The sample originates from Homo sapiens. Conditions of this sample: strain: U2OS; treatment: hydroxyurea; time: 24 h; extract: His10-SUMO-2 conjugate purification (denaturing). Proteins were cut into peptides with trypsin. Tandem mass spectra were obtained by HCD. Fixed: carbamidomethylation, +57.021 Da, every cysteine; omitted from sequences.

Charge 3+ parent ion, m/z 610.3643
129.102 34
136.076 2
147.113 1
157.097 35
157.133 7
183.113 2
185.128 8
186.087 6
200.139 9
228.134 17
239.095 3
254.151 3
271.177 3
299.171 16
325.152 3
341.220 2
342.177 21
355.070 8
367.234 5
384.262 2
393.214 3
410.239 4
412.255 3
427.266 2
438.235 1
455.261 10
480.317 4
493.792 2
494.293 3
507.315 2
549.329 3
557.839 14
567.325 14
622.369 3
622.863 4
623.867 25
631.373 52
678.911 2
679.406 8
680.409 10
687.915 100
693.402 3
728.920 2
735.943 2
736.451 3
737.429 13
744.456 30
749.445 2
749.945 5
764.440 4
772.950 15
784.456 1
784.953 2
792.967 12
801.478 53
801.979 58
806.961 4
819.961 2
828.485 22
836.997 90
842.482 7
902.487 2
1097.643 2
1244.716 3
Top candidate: [+43.0058]-LANILFTQELARRLK
P(correct): 0.99
Calculated mass: 1828.0683 Da | Mass error: +1.5 ppm | Share of listed intensity explained: 81% | Source protein: Retinol dehydrogenase 11 (RDH11, Q8TC12) | Protein positions: 207-221 | Taxon: Homo sapiens | Residues the ladder does not order: Q8-L14
Peak assignments: 129.102 -> a(1), 147.113 -> y(1), 157.097 -> b(1), 157.133 -> internal LA-28, 185.128 -> internal LA, 186.087 -> internal AN, 200.139 -> a(2), 228.134 -> b(2), 299.171 -> internal ANI, 325.152 -> b(3)-17, 341.220 -> internal NIL, 342.177 -> b(3), 412.255 -> internal ANIL, 427.266 -> a(4), 438.235 -> b(4)-17, 455.261 -> b(4), 507.315 -> y(8)^2+, 549.329 -> y(9)-17^2+, 557.839 -> y(9)^2+, 622.369 -> y(10)-18^2+, 622.863 -> y(10)-17^2+, 631.373 -> y(10)^2+, 678.911 -> y(11)-18^2+, 679.406 -> y(11)-17^2+, 687.915 -> y(11)^2+, 735.943 -> y(12)-17^2+, 736.451 -> y(12)-17^2+ isotope, 744.456 -> y(12)^2+, 792.967 -> y(13)-17^2+, 801.478 -> y(13)^2+, 801.979 -> y(13)^2+ isotope, 828.485 -> y(14)-17^2+, 836.997 -> y(14)^2+, 1097.643 -> y(9)-17, 1244.716 -> y(10)-17